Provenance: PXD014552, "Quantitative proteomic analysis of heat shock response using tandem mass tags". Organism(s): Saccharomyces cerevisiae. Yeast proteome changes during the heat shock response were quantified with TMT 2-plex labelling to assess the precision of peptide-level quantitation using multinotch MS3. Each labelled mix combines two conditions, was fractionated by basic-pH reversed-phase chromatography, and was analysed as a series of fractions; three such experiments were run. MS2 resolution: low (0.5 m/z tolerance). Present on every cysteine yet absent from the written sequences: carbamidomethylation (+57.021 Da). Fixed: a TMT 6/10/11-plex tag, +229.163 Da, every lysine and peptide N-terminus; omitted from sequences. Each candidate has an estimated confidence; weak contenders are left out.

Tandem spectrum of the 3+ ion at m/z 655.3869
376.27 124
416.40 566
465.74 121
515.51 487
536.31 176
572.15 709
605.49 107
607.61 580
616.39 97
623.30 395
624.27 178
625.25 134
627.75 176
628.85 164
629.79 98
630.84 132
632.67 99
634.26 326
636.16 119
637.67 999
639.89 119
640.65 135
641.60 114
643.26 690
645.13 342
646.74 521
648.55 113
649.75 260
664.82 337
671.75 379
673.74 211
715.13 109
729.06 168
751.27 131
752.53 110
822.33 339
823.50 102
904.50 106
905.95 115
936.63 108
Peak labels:
572.15: b6 2+
607.61: b7 2+
416.40: b3 2+
515.51: b5 2+
623.30: y3
671.75: b8 2+
822.33: y5
624.27: y3 isotope
536.31: y2
751.27: y4
376.27: y1
465.74: b4 2+
715.13: b9 2+
823.50: y5 isotope
Proposed sequence: EKDVVLAQSCK
Estimated confidence: very high, 99%
Not ruled out: none found
Modifications: only the fixed ones | Molecular formula: C77[13C]12H153N18[15N]3O25S | Precursor error: +0.4 ppm | Share of listed intensity explained: 43% | Bonds covered: 8 of 10